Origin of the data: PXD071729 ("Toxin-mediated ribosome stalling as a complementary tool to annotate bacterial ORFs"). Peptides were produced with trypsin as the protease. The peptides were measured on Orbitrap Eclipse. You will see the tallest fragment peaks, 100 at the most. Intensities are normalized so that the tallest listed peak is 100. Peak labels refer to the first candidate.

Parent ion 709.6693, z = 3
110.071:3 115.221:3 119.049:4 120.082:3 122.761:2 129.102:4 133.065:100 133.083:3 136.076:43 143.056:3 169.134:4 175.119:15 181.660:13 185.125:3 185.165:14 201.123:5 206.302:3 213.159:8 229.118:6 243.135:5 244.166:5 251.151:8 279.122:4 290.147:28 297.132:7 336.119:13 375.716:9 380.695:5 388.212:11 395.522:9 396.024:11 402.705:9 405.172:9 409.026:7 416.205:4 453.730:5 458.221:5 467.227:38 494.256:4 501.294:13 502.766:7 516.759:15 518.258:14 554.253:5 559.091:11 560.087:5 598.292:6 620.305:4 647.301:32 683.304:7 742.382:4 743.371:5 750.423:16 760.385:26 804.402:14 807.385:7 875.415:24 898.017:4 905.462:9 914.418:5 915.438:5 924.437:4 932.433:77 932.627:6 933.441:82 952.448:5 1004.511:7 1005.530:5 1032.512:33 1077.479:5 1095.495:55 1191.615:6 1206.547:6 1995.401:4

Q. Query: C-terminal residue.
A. Arginine, symbol R.

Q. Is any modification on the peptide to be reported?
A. None to report.

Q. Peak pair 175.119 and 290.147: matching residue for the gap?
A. The spacing of 115.028 matches aspartate (D), whose residue mass is 115.027.

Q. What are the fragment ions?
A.
175.119	y1 +R
290.147	y2 +D
405.172	y3 +D
518.258	y4 +L
647.301	y5 +E
760.385	y6 +L
380.695	y6^2
875.415	y7 +D
932.433	y8 +G
1095.495	y9 +Y
251.151	b2 +LH
388.212	b3 +H
501.294	b4 +I
804.402	b7 +STD
402.705	b7^2
933.441	b8 +E
467.227	b8^2
1032.512	b9 +V
516.759	b9^2
598.292	b10^2 +Y
742.382	y6-H2O
914.418	y8-H2O
1077.479	y9-H2O
915.438	b8-H2O
458.221	b8-H2O^2
1004.511	a9
201.123	int(IS)
229.118	int(EV)
243.135	int(LE)
336.119	int(YGD)
110.071	imm. H
136.076	imm. Y

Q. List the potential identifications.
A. LHHISTDEVYGDLELDDR
P(correct): 0.99

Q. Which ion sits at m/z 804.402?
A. Peak m/z 804.402 -> b7: the first 7 residues (LHHISTD), charge 1+.

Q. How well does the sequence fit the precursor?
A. That is an error of -2.6 ppm, since the calculated m/z is 709.6712.

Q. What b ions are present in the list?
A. b2, b3, b4, b7, b8, b9 and b10.